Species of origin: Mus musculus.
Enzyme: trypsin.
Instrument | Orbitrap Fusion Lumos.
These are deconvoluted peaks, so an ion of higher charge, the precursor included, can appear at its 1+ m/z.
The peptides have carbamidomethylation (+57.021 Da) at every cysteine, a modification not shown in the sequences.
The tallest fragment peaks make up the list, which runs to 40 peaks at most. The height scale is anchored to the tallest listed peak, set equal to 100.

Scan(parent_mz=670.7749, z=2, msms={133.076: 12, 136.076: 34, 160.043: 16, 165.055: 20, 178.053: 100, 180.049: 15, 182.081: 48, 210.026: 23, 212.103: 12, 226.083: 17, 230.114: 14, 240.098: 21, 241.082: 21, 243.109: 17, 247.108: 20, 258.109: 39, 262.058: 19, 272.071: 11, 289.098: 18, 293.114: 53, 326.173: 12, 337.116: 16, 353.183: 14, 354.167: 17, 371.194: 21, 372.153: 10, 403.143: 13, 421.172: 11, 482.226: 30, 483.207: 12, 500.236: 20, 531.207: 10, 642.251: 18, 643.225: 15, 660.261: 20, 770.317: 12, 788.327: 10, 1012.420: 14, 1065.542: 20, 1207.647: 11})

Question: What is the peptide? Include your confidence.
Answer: QEIECQNQEY (very high)

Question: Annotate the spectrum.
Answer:
- 136.076: immonium Y
- 182.081: y(1)
- 230.114: a(2)
- 240.098: b(2)-H2O
- 241.082: b(2)-NH3
- 243.109: int QN
- 258.109: b(2)
- 289.098: int CQ
- 293.114: y(2)-H2O
- 353.183: b(3)-H2O
- 354.167: b(3)-NH3
- 371.194: b(3)
- 372.153: int NQE
- 403.143: int CQN
- 421.172: y(3)-H2O
- 482.226: b(4)-H2O
- 483.207: b(4)-NH3
- 500.236: b(4)
- 642.251: b(5)-H2O
- 660.261: b(5)
- 770.317: b(6)-H2O
- 788.327: b(6)
- 1012.420: b(8)-H2O

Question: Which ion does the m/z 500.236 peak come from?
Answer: m/z 500.236: b(4), the first 4 residues (QEIE), charge 1+.

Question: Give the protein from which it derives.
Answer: Keratin, type I cytoskeletal 9 (KRT9, P35527, Homo sapiens), residues 428 to 437.